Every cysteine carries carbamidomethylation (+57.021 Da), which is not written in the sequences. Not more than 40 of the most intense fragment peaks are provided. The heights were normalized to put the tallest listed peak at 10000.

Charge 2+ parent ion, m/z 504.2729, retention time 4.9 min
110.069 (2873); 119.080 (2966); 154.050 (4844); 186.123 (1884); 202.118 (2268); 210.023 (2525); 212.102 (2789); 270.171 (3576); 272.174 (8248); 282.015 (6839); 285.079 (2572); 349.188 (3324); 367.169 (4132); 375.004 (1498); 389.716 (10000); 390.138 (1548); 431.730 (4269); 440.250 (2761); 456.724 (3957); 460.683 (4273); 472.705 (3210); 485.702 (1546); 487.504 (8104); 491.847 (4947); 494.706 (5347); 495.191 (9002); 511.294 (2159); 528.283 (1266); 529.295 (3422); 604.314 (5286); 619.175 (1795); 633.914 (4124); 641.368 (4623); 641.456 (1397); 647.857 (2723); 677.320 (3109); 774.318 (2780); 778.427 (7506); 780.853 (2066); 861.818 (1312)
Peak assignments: 389.716 is y6(2+); 272.174 is y2; 778.427 is y6; 641.368 is y5; 367.169 is b3; 110.069 is immonium H; 212.102 is b2-18; 202.118 is a2; 528.283 is y4
Candidates, best first: {"TQHIQQPR": 0.99}
Molecular formula: C42H70N16O13
Calculated mass: 1006.5308 Da
Bond coverage: 4 of 7
Residues whose order the peaks leave open: T1-Q2, P7-R8

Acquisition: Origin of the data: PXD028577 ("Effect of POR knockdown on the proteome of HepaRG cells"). Source organism: Homo sapiens. Proteomic effects of CRISPR/Cas9-mediated POR knockdown in the human hepatic cell line HepaRG were studied. Two independent POR knockdown lines were compared with a vector control line using label-free LC-MS/MS, with three biological replicates each. Recorded for this sample: strain: HepaRG; material: differentiated HepaRG cells. Digested with trypsin. The spectra were recorded on 6550 iFunnel Q-TOF LC/MS.